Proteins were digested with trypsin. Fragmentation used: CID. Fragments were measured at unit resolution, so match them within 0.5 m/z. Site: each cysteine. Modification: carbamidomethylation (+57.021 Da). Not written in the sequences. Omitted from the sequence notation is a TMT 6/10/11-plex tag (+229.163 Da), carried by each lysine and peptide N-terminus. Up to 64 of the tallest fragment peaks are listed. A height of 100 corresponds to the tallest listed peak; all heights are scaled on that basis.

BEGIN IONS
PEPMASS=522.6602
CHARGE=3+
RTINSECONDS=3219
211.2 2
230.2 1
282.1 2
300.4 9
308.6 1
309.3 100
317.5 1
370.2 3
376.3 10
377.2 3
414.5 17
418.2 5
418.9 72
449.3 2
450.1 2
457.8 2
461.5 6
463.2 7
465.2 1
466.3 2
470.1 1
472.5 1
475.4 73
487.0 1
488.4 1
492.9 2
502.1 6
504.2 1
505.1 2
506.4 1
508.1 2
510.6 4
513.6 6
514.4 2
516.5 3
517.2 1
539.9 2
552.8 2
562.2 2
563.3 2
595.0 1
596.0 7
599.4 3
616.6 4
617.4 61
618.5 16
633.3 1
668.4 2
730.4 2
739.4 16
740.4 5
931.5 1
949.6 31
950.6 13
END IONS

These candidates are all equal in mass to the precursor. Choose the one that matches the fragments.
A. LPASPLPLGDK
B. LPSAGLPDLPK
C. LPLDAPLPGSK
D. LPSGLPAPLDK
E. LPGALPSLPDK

Answer: C
Ion types: b and y; matched: 1 for A, 1 for B, 10 for C, 1 for D and 1 for E.

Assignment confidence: 99%
Peak labels:
y(4)++: 309.3
b(5)++: 370.2
y(1)+: 376.3
y(1)+ M+1: 377.2
y(6)++: 414.5
b(6)++: 418.9
y(2)+: 463.2
b(7)-H2O++: 466.3
b(7)++: 475.4
b(9)++: 552.8
b(10)++: 596.0
y(4)-H2O+: 599.4
y(4)+: 617.4
y(4)+ M+1: 618.5
y(5)+: 730.4
b(5)+: 739.4
b(5)+ M+1: 740.4
b(7)+: 949.6
b(7)+ M+1: 950.6